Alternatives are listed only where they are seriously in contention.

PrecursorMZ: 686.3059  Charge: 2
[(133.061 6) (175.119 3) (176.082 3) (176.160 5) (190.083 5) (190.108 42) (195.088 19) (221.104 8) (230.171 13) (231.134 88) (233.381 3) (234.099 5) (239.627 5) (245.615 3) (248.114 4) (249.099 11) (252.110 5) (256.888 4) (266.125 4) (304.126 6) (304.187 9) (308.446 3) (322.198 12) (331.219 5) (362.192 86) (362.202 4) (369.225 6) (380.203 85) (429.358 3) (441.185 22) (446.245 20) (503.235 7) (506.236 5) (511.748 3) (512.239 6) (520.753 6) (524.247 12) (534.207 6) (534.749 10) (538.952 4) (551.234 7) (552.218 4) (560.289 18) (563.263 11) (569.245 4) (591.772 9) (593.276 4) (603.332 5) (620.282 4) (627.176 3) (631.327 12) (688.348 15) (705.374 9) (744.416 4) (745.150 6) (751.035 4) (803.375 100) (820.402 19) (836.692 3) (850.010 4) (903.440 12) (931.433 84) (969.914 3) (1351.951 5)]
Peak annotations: 133.06 y2, 190.08 y3, 230.17 cleaved tag, 252.11 internal HGG, 304.13 y5, 331.22 b1, 441.19 y6, 446.25 b2, 534.75 b8++, 552.22 y7-NH3, 560.29 b3, 563.26 b9++, 569.25 y7, 591.77 b10++, 603.33 a4, 620.28 b11++, 631.33 b4, 688.35 b5, 803.38 b6, 903.44 a7, 931.43 b7
Proposed peptides:
- (+229.16)-TDNAGDQHGGGGG (99%)
Modified residues: a TMT 6/10/11-plex tag on the N-terminus
Theoretical neutral mass: 1370.6014 Da
Error: -3.0 ppm
Share of listed intensity explained: 41%
Bond coverage: 11 of 12
Protein match: Heterogeneous nuclear ribonucleoprotein L (HNRNPL, P14866)
Location: 63-75
Species: Homo sapiens
Termini: one end was not made by the enzyme

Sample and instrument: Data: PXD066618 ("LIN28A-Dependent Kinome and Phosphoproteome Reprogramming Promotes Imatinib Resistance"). Material from Homo sapiens was analysed. Recorded for this sample: material: cells; medium: IMDM with GlutaMAX and 10% fetal bovine serum; extract: pSer/pThr phosphopeptides (Ti4+-IMAC). Protein cleavage by trypsin. Instrument: Q Exactive Plus (fragmentation by HCD).